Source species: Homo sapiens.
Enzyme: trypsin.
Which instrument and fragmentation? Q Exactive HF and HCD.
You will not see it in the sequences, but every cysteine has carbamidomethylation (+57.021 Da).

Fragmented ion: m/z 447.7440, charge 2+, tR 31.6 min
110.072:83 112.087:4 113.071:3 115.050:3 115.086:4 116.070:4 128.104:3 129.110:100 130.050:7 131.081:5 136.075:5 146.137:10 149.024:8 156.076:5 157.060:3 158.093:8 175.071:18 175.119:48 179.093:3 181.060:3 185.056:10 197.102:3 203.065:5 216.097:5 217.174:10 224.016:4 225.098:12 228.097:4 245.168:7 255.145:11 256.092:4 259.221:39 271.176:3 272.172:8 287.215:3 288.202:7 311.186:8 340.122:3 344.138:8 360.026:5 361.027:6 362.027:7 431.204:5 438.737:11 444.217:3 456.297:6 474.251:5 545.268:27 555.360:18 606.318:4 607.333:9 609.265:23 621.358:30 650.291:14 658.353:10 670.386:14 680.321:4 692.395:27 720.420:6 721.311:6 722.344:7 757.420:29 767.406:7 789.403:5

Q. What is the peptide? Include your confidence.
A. HSDVALPR (firm)

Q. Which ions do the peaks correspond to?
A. 110.07 immonium H, 112.09 immonium R-NH3, 158.09 y1-NH3, 175.12 y1, 197.10 a2, 225.10 b2, 255.15 y2-NH3, 272.17 y2, 340.12 b3, 438.74 parent-H2O(2+), 456.30 y4, 555.36 y5, 670.39 y6, 757.42 y7